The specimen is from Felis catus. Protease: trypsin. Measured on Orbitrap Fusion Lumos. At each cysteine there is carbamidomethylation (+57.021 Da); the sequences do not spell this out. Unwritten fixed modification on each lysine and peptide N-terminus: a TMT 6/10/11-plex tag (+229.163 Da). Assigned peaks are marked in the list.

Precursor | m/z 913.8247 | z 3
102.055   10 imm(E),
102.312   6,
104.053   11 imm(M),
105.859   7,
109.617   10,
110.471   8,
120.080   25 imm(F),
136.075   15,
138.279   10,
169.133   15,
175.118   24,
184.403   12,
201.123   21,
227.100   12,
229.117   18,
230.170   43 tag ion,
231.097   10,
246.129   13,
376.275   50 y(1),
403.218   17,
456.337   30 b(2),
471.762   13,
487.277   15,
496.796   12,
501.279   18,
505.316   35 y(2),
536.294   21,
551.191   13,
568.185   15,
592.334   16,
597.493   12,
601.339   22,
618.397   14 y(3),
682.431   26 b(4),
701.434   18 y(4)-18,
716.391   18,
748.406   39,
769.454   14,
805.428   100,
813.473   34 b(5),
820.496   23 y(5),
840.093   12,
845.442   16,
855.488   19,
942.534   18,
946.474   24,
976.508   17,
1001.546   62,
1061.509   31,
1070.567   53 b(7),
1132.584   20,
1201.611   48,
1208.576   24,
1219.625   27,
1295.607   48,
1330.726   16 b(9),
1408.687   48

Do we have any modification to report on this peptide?
No modification to report.

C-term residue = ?
K, that is, lysine.

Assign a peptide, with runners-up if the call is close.
1. LIPEMEQIFTEVEMTTLEK (prob. 99%)
Probably mixed in: EEIFGPVMSILSFDTEAEVLER (3+, m/z 914.14): y(1) (175.12), b(3) (601.34), y(6) (716.39), b(4) (748.41), b(5) (805.43), b(7) (1001.55), y(9) (1061.51), b(8) (1132.58), y(10) (1208.58), b(9) (1219.63), y(11) (1295.61), y(12) (1408.69)